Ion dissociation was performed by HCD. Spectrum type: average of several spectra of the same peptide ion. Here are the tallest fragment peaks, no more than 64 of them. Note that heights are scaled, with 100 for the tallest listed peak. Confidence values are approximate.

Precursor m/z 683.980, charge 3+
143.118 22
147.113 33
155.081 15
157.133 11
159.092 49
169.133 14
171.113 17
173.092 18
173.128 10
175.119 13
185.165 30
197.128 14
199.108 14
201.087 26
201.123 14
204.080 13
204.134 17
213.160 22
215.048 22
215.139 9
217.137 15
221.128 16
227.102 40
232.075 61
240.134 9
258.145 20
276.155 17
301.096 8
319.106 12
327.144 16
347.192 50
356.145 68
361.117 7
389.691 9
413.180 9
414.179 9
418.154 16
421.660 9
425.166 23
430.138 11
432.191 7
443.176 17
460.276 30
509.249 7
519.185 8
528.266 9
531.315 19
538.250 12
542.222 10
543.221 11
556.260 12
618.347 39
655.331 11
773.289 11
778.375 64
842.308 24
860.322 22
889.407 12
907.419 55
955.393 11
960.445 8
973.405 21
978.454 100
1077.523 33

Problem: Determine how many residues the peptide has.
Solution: Peptide length = 18 residues.

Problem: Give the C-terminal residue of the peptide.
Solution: K = lysine.

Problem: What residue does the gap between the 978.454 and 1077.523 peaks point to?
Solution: The residue matching the gap of 99.069 is valine (V), residue mass 99.068.

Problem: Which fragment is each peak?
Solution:
147.113 y1 +K
276.155 y2 +E
347.192 y3 +A
460.276 y4 +L
531.315 y5 +A
618.347 y6 +S
778.375 y7 +C[Carbamidomethyl]
389.691 y7++
907.419 y8 +E
978.454 y9 +A
1077.523 y10 +V
232.075 b2 +AC[Carbamidomethyl]
418.154 b3 +W
773.289 b6 +PEE
860.322 b7 +S
973.405 b8 +L
258.145 y2-H2O
889.407 y8-H2O
960.445 y9-H2O
842.308 b7-H2O
955.393 b8-H2O
204.080 a2
143.118 internal-VA-CO
171.113 internal-VA
173.092 internal-AE-CO
173.128 internal-SL-CO
185.165 internal-LV-CO
199.108 internal-PE-CO
201.087 internal-AE
201.123 internal-SL
213.160 internal-LV
227.102 internal-PE
301.096 internal-C[Carbamidomethyl]SA-H2O
319.106 internal-C[Carbamidomethyl]SA
356.145 internal-PEE
361.117 internal-AEC[Carbamidomethyl]
413.180 internal-WPE
432.191 internal-C[Carbamidomethyl]SAL
443.176 internal-PEES
542.222 internal-WPEE
556.260 internal-PEESL
655.331 internal-PEESLV
159.092 imm(W)

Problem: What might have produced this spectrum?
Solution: AC[Carbamidomethyl]WPEESLVAEC[Carbamidomethyl]SALAEK [0.99]

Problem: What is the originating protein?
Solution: Ornithine carbamoyltransferase subunit F (argF, P06960), residues 191 to 208.